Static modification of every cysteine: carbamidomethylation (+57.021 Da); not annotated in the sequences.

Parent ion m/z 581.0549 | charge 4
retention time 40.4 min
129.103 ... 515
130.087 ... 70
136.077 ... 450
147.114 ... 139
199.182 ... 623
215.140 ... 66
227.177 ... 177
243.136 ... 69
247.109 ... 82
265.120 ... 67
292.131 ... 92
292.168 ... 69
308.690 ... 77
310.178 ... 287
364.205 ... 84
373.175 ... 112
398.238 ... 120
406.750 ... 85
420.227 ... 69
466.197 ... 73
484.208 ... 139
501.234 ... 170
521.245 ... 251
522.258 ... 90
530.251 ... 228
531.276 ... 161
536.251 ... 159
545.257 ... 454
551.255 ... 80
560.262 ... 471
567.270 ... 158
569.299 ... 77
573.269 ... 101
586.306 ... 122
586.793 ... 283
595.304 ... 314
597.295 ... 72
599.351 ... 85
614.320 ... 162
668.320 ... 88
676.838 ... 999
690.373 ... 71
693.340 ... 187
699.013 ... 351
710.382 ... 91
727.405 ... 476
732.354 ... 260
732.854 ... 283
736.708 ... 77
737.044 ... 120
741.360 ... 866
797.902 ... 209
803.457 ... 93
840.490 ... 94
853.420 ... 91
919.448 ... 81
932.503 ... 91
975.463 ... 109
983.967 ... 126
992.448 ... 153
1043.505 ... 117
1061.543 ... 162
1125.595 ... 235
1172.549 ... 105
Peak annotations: 129.103 -> y1-H2O; 130.087 -> y1-NH3; 136.077 -> imm. Y; 147.114 -> y1; 199.182 -> a2; 215.140 -> int. LE-CO; 227.177 -> b2; 243.136 -> int. LE; 292.131 -> int. YQ; 292.168 -> y2-H2O; 310.178 -> y2; 364.205 -> b6^2; 373.175 -> int. KED; 501.234 -> int. KEDQ; 531.276 -> y8^2; 586.306 -> y9-H2O^2; 586.793 -> y9-NH3^2; 595.304 -> y9^2; 668.320 -> y10-NH3^2; 676.838 -> y10^2; 690.373 -> y5; 699.013 -> y16^3; 710.382 -> b6-NH3; 727.405 -> b6; 732.354 -> y11-H2O^2; 732.854 -> y11-H2O^2+i; 736.708 -> y17^3; 737.044 -> y17^3+i; 741.360 -> y11^2; 797.902 -> y12^2; 803.457 -> y6; 840.490 -> b7; 853.420 -> y13-NH3^2; 919.448 -> y14^2; 932.503 -> y7; 975.463 -> y15-NH3^2; 983.967 -> y15^2; 1061.543 -> y8
What it could be:
  LIKEDQLEYQEELRSHYK | 99%
Elemental formula: C103H161N27O34
Precursor error: +8.8 ppm
From protein: Dedicator of cytokinesis protein 10 (DOCK10, Q96BY6)
Protein's organism: Homo sapiens
Observed mass: 2320.190 Da

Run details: Sample organism: Homo sapiens. enzyme=trypsin. Precursors were fragmented using HCD.